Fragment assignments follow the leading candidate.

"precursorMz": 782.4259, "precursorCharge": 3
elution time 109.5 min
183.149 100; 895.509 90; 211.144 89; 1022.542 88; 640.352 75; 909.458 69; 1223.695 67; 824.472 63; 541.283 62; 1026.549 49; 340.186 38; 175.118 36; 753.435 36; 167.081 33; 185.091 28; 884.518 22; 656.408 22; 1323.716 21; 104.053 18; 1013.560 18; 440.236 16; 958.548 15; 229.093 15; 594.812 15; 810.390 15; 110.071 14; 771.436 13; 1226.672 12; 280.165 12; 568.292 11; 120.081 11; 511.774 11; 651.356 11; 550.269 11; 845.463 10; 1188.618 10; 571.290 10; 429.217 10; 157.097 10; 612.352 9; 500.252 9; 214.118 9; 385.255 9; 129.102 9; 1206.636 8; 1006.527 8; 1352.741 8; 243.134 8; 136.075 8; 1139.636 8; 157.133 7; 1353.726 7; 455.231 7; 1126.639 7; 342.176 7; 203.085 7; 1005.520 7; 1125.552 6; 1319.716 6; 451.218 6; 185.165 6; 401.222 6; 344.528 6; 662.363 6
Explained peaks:
  175.12 y1
  440.24 y3
  541.28 y4
  640.35 y5
  753.44 y6
  824.47 y7
  895.51 y8
  1026.55 y9
  1139.64 y10
  1226.67 y11
  1323.72 y12
  662.36 y12^2
  229.09 b2
  342.18 b3
  550.27 b5
  810.39 b7
  909.46 b8
  455.23 b8^2
  1022.54 b9
  511.77 b9^2
  1206.64 b11
  1319.72 b12
  845.46 b8-CH4SO
  958.55 b9-CH4SO
  1005.52 b9-NH3
  1188.62 b11-H2O
  594.81 b11-H2O^2
  651.36 b12-H2O^2
  157.10 internal PS-CO
  167.08 internal PS-H2O
  183.15 internal LP-CO
  185.09 internal PS
  203.09 internal MA
  211.14 internal LP
  429.22 internal PSLM
  500.25 internal PSLMA
  571.29 internal PSLMAA
  104.05 imm(M)
  110.07 imm(H)
  1006.53 b9-NH3 iso1
Candidate sequences:
  NNIAHM[+15.9949]LVLPSLMAAIVTQHR [very high]
PTMs: oxidation on M6 | Mass error: +2.2 ppm | Explained intensity: 77% | Backbone bonds with an ion: 16 of 20 | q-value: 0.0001 | Protein match: Glycerol-3-phosphate acyltransferase (plsB, P58130) | Position in protein: 611-631 | Neutral mass: 2344.256 Da | Residues the ladder does not order: A4-H5, M6-L7, Q19-H20

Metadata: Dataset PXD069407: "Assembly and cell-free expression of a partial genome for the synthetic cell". PURE reactions (37 °C, 16 h) digested overnight with trypsin in ammonium bicarbonate; nano-LC C18 (50 cm, 105 min gradient) on Q Exactive Plus, data-dependent top-10 HCD. Sample details: material: cell-free expression reaction (PURE system); time: 16 h at 37 °C; extract: tryptic digest. Digestion was done with trypsin.